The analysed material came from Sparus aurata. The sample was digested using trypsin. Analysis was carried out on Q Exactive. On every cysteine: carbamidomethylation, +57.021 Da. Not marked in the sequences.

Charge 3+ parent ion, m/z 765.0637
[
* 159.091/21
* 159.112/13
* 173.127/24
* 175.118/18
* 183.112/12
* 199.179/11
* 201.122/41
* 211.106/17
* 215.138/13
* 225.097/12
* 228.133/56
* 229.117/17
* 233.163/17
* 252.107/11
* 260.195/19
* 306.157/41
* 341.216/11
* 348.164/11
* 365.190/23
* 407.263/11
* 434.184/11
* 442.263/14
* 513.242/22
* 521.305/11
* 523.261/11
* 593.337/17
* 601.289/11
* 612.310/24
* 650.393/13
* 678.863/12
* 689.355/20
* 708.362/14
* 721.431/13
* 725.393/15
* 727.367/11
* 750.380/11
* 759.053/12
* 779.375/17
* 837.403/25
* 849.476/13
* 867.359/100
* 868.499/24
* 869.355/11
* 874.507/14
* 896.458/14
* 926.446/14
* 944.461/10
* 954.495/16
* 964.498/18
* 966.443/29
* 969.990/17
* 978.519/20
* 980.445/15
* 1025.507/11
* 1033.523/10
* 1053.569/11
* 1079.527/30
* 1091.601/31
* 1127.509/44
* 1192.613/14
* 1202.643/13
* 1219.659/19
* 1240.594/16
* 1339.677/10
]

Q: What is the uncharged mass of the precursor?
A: Neutral mass = 3 × (m/z − 1.00728) = 2292.169 Da.

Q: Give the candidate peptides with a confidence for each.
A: VQITPPGFNVIFLPYADDMR
How sure: 0.99

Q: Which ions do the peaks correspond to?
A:
175.118  y1
211.106  b2-NH3
228.133  b2
306.157  y2
341.216  b3
434.184  y7²⁺
442.263  b4
513.242  internal-PPGFN
521.305  b5-H2O
612.310  internal-PPGFNV
759.053  p-H2O³⁺
867.359  y7
926.446  y16²⁺
954.495  b9
980.445  y8
1033.523  y18²⁺
1053.569  b10
1127.509  y9
1240.594  y10

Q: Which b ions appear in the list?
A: b2, b3, b4, b9 and b10.

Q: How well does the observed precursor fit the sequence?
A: Calc. m/z 765.0610, error +3.5 ppm.

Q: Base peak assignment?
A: For m/z 867.359, the assignment is y7: the last 7 residues (PYADDMR), charge 1+.